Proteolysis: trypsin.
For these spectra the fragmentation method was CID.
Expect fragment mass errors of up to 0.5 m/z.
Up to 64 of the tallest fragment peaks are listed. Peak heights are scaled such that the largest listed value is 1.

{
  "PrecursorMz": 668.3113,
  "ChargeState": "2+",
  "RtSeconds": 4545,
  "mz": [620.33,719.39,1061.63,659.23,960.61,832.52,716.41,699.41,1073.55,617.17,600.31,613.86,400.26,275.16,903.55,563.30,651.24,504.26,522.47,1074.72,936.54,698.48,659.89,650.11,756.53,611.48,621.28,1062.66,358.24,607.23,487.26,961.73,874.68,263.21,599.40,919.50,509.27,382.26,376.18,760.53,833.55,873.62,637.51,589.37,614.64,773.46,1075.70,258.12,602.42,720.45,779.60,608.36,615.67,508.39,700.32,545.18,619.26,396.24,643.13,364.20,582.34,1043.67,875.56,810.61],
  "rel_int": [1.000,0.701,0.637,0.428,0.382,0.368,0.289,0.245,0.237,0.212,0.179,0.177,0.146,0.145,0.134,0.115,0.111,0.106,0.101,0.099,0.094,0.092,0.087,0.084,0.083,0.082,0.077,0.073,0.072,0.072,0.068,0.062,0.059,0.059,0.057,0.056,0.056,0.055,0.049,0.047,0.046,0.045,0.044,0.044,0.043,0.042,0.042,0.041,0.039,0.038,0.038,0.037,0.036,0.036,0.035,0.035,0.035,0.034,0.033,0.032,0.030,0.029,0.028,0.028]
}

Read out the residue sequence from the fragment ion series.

Precursor: m/z 668.3113; charge: 2+; neutral mass: 1334.608 Da.

y ladder (C-terminus first), start = water + proton (19.018):
y2 263.21: +244.19 = tentatively D + E, or F + P, or L/I + M, or M(+15.99) + P, order unknown
y3 400.26: +137.05 = H
y4 563.30: +163.04 = Y
y5 620.33: +57.03 = G
y6 719.39: +99.06 = V
y7 832.52: +113.13 = L/I
y8 903.55: +71.03 = A
y9 960.61: +57.06 = G
y10 1061.63: +101.02 = T
Difference between MH+ and the last y ion: 273.99 = tentatively C(+57.02) + N, or H + H, order unknown

The b ions, taken from the N-terminus, build up from a proton (1.007):
b2 275.16: +274.15 = tentatively C(+57.02) + N, or H + H, order unknown
b3 376.18: +101.02 = T
b 504.26: +128.08 = tentatively K/Q, or A + G, order unknown
b 716.41: +212.15 = tentatively D + P, or L/I + V, order unknown
b 773.46: +57.05 = G
b 936.54: +163.08 = Y
b 1073.55: +137.01 = H
Taking water and the last b ion from MH+ leaves 244.05 = tentatively D + E, or F + P, or L/I + M, or M(+15.99) + P, order unknown

Partial sequence: [gap 274.15]TGALVGYH[gap 244.19]. I and L are not distinguished.

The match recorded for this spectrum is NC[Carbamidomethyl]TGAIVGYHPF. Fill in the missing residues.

The gap of 274.15 is NC[Carbamidomethyl], calculated 274.074.
The gap of 244.19 is PF, calculated 244.121.
The peptide's calculated mass is 1334.608 Da.

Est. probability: 99%
Interpreted peaks:
m/z 620.33: y5
m/z 719.39: y6
m/z 1061.63: y10
m/z 659.23: precursor-H2O^2
m/z 960.61: y9
m/z 832.52: y7
m/z 716.41: b7
m/z 699.41: b7-NH3
m/z 1073.55: b10
m/z 600.31: b6-NH3
m/z 400.26: y3
m/z 275.16: b2
m/z 903.55: y8
m/z 563.30: y4
m/z 504.26: b5
m/z 522.47: y10-H2O^2
m/z 1074.72: b10 13C
m/z 936.54: b9
m/z 698.48: b7-H2O
m/z 611.48: y11^2
m/z 621.28: y5 13C
m/z 1062.66: y10 13C
m/z 358.24: b3-H2O
m/z 487.26: b5-NH3
m/z 961.73: y9 13C
m/z 263.21: y2
m/z 599.40: b6-H2O
m/z 919.50: b9-NH3
m/z 382.26: y3-H2O
m/z 376.18: b3
m/z 833.55: y7 13C
m/z 589.37: a6
m/z 773.46: b8
m/z 258.12: b2-NH3
m/z 720.45: y6 13C
m/z 700.32: b7-NH3 13C
m/z 1043.67: y10-H2O